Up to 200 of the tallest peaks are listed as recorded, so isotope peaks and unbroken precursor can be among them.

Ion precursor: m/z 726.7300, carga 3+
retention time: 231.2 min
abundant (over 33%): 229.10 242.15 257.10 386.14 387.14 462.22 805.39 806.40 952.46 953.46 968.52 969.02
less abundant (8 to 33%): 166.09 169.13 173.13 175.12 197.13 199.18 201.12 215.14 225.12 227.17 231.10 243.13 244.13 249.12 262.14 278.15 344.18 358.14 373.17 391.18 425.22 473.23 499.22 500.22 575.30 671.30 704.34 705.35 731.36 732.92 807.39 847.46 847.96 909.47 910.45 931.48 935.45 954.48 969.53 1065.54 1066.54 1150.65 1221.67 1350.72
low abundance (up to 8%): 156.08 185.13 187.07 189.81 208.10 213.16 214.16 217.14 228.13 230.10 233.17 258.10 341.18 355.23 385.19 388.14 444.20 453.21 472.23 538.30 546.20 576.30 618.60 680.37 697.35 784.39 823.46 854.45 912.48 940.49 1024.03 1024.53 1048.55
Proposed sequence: KNLVKKC[Carbamidomethyl]LELFTELAEDK (confidence 99%)
Chemical formula: C97H164N24O30S
Taxon: Homo sapiens
Observed mass: 2177.168 Da
Order not shown by the fragments: K1-N2, L3-E9, D17-K18
Explained peaks: {"805.39": "y7", "806.40": "y7 isotope", "952.46": "y8", "968.52": "y16 2+", "969.02": "y16 2+ isotope", "462.22": "y4", "262.14": "y2", "704.34": "y6", "969.53": "y16 2+ 2nd isotope", "344.18": "int. TEL", "575.30": "y5", "705.35": "y6 isotope", "1066.54": "y9 isotope", "391.18": "y3", "373.17": "y3-H2O", "244.13": "y2-H2O", "1065.54": "y9", "576.30": "y5 isotope"}

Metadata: Sample species: Homo sapiens. The study asks which proteins and pathways depend on ARID1A status in ovarian clear cell carcinoma cell lines. ARID1A wild-type OVCA429 cells with or without CRISPR knockout of ARID1A, and ARID1A-mutant OVISE cells with or without doxycycline-induced wild-type ARID1A expression, were compared by label-free proteomics in biological triplicates. The sample was digested using trypsin. Precursors were fragmented using HCD.